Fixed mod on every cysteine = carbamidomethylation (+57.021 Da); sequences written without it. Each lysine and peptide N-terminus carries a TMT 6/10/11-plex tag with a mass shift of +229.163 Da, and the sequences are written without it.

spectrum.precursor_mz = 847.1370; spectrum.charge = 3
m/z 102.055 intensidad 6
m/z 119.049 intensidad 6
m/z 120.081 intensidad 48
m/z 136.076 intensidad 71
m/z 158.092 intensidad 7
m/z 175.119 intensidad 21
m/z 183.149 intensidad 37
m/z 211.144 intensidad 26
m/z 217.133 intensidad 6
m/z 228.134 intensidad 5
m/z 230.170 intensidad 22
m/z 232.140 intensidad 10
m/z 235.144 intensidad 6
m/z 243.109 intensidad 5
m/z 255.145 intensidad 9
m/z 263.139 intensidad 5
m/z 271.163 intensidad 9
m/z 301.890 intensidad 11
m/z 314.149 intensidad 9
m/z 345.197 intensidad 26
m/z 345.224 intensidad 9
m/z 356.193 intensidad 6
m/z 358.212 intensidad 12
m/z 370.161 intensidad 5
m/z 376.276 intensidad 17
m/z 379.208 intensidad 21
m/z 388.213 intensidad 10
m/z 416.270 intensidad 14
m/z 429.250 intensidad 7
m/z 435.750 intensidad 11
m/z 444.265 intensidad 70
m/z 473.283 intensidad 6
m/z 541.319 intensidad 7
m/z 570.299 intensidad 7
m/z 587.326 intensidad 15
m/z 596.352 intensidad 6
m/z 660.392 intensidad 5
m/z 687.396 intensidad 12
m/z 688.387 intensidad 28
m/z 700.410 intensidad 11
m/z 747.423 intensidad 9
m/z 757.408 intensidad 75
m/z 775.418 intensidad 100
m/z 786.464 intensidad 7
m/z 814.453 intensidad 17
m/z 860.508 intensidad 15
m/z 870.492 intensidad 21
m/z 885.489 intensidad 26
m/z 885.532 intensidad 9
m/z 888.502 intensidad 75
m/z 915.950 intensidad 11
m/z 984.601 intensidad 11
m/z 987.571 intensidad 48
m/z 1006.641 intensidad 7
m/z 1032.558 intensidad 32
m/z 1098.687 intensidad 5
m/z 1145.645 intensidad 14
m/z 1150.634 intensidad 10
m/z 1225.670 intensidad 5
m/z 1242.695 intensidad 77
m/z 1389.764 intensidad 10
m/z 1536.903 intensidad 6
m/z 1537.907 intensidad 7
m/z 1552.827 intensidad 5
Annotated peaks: {"imm. F": 120.081, "imm. Y": 136.076, "y1-NH3": 158.092, "y1": 175.119, "int(PL-CO)": 183.149, "int(PL)": 211.144, "int(NL)": 228.134, "intact tag": 230.170, "y2": 232.140, "int(VY-CO)": 235.144, "int(NQ)": 243.109, "int(VY)": 263.139, "b1": 345.197, "y3": 345.224, "int(LNQ)": 356.193, "int(FPL)": 358.212, "a2": 416.270, "int(PLFA)": 429.250, "b2": 444.265, "y4": 473.283, "b3": 541.319, "y5-NH3": 570.299, "y5": 587.326, "a4": 660.392, "b4": 688.387, "y6": 700.410, "a5": 747.423, "b5-H2O": 757.408, "b5": 775.418, "y7": 814.453, "a6": 860.508, "b6-H2O": 870.492, "y8": 885.489, "b6": 888.502, "b7": 987.571, "y9": 1032.558, "y10": 1145.645, "b8": 1150.634, "y11-NH3": 1225.670, "y11": 1242.695, "y12": 1389.764, "y13": 1552.827}
Top candidate: DVPFSIVYFPLFANLNQLGR (0.99)
Modifications: only the fixed ones
Bonds covered: 19 of 19
Source protein: Mitochondrial glutamate carrier 1 (Slc25a22, Q9D6M3)
Position in protein: 197-216
Organism: Mus musculus
Order not shown by the fragments: none

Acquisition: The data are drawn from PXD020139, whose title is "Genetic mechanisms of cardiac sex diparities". The sample was obtained from Mus musculus. Experimental condition: material: heart; mixed conditions: sexes and strains or genotypes in one TMT set; fraction: 3. The peptides come from proteins digested with trypsin. Acquisition: HCD on Q Exactive HF.